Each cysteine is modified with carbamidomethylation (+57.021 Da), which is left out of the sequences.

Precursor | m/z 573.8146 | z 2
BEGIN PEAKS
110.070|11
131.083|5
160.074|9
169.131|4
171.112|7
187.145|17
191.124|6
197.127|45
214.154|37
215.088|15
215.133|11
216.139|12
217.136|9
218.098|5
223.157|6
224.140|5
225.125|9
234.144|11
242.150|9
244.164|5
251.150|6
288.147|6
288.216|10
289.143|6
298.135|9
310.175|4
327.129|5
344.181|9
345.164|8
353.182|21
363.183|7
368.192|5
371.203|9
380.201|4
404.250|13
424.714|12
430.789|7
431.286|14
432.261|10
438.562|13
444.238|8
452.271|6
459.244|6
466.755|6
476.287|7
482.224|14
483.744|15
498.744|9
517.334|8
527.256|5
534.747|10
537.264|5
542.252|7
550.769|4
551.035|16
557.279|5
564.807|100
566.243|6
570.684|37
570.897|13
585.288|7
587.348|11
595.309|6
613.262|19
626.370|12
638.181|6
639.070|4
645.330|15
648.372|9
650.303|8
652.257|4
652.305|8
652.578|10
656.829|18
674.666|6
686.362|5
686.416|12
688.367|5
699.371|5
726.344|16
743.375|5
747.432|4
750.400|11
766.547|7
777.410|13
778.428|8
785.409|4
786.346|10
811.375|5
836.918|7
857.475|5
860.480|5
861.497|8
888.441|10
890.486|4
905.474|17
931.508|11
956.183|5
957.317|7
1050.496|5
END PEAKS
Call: QLQEMLGLSK
Probability: 0.99
Modifications: none | Chemical formula: C49H87N13O16S | Calculated mass: 1145.6114 Da | Precursor mass error: +2.8 ppm | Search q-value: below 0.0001 | Observed mass: 1145.615 Da | Stretches of unproven order: Q1-L2, G7-L8, S9-K10
Ions assigned: precursor-H2O 2+ 564.807; a2 214.154; b3-NH3 353.182; b5-NH3 613.262; y8 905.474; b6-NH3 726.344; b4-NH3 482.224; y7 777.410; y4 404.250; y2 234.144; y8-NH3 888.441; b2-NH3 225.125; y6 648.372; b2 242.150; y5 517.334; y8-H2O 2+ 444.238; b2-H2O 224.140; b6 743.375

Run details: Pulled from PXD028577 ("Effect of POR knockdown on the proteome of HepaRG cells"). Sample: Homo sapiens. The sample: strain: HepaRG; material: differentiated HepaRG cells; genotype: vector control. The proteins had been digested by trypsin. MS instrument: 6550 iFunnel Q-TOF LC/MS.